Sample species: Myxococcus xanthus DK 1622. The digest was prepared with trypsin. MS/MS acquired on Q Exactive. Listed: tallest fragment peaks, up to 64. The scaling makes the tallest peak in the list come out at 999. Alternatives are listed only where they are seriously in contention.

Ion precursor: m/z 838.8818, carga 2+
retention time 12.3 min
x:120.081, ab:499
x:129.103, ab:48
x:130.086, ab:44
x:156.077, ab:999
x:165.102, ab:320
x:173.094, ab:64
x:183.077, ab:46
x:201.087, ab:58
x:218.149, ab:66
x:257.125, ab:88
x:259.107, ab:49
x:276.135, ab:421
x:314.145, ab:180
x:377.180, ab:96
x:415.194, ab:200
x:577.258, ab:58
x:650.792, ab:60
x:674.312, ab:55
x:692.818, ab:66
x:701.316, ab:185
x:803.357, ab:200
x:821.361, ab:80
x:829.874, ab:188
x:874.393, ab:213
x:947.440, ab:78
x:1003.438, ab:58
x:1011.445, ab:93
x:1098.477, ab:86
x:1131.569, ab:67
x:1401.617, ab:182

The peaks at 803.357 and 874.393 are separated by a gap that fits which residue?
Peak-to-peak difference 71.036; matches alanine (A), residue mass 71.037.

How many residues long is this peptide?
Residues: 16.

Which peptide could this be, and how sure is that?
FQTTTSHAESATTGTH (0.99)

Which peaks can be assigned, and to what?
- 120.081: imm. F
- 156.077: y1
- 173.094: internal-AT
- 183.077: internal-AE-H2O
- 201.087: internal-AE
- 257.125: y2
- 259.107: b2-NH3
- 276.135: b2
- 314.145: y3
- 377.180: b3
- 415.194: y4
- 650.792: y13++
- 674.312: y7
- 701.316: y14++
- 803.357: b7
- 829.874: precursor-H2O++
- 874.393: b8
- 1003.438: b9
- 1011.445: y10
- 1098.477: y11
- 1401.617: y14

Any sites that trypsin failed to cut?
No missed sites.

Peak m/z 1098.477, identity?
The ion y11 gives the peak at m/z 1098.477; it corresponds to the last 11 residues (SHAESATTGTH), charge 1+.